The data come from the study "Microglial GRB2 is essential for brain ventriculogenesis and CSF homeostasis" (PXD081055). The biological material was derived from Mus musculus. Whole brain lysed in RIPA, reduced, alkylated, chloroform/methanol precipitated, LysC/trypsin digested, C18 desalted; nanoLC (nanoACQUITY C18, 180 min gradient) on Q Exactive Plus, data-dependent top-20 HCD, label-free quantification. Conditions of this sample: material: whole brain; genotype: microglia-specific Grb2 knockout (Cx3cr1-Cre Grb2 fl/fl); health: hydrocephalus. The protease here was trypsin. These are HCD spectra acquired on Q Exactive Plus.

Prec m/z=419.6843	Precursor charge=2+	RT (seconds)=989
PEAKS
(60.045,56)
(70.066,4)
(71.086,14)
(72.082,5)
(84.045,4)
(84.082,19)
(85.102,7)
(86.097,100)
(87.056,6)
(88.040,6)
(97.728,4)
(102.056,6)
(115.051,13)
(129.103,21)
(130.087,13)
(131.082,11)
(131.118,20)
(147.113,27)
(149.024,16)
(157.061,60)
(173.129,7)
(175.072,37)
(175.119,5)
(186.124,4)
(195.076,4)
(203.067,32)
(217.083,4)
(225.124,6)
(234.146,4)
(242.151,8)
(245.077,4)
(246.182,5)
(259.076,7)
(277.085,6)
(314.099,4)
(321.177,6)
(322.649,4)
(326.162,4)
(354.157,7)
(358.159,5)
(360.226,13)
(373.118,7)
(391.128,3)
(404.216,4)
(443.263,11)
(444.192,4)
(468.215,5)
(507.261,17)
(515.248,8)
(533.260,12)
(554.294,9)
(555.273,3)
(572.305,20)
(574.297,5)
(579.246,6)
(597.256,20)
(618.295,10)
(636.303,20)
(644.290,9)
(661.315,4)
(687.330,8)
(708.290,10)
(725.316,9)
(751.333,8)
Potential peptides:
* SDEM(+15.99)NVK: secure, 99%
PTMs: oxidation on M4
Chemical formula: C32H55N9O15S
Error: +0.3 ppm
Bond coverage: 6 of 6
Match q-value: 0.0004
From protein: Myosin light polypeptide 6 (Myl6, Q60605)
Residues: 57-63
Precursor neutral mass: 837.354 Da
Stretches of unproven order: none
Fragment matches: 60.045 (a1), 72.082 (imm. V), 84.045 (imm. E-18), 84.082 (imm. K-17), 87.056 (imm. N), 88.040 (imm. D), 102.056 (imm. E), 129.103 (y1-18), 130.087 (y1-17), 147.113 (y1), 175.072 (a2), 203.067 (b2), 246.182 (y2), 314.099 (b3-18), 360.226 (y3), 373.118 (int EM(+15.99)N-18), 391.128 (int EM(+15.99)N), 443.263 (y4-64), 507.261 (y4), 572.305 (y5-64), 618.295 (y5-18), 636.303 (y5), 687.330 (y6-64), 751.333 (y6)